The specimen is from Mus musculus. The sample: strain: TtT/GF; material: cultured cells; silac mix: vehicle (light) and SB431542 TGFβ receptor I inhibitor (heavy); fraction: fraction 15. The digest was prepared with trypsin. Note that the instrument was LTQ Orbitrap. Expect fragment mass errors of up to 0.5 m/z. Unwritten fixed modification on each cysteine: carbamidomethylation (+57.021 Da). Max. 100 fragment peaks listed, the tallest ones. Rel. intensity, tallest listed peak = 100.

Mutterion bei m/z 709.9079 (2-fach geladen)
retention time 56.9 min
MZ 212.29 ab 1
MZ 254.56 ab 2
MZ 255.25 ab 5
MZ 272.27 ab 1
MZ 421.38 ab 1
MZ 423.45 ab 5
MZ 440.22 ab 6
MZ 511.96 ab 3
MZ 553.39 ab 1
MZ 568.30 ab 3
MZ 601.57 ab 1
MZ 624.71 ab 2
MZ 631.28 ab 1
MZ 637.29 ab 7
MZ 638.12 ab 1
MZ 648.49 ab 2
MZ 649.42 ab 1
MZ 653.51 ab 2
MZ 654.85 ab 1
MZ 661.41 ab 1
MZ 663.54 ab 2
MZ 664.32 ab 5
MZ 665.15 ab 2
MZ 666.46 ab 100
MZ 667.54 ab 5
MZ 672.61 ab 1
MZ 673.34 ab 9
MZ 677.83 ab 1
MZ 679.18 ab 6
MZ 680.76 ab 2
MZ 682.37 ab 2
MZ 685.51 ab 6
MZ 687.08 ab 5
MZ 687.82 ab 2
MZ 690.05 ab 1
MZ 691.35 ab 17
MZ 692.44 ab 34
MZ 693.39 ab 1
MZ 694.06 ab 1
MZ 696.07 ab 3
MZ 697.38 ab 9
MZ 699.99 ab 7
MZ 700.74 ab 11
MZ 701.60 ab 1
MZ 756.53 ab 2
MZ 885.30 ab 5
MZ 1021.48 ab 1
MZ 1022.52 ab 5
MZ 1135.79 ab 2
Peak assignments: y8++ 511.96, prec-H2O++ 700.74, y7 885.30, y8 1022.52
Peptide call: IGILHENFQTLK[Label:13C(6)]
P(correct): 85%
Alternative assignments: something unlisted (15%)
Intensity explained: 8% | Backbone bonds with an ion: 2 of 11 | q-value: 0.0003 | Protein: Cytoplasmic dynein 1 light intermediate chain 1 (Dync1li1, Q8R1Q8) | Residues: 333-344 | Organism: Mus musculus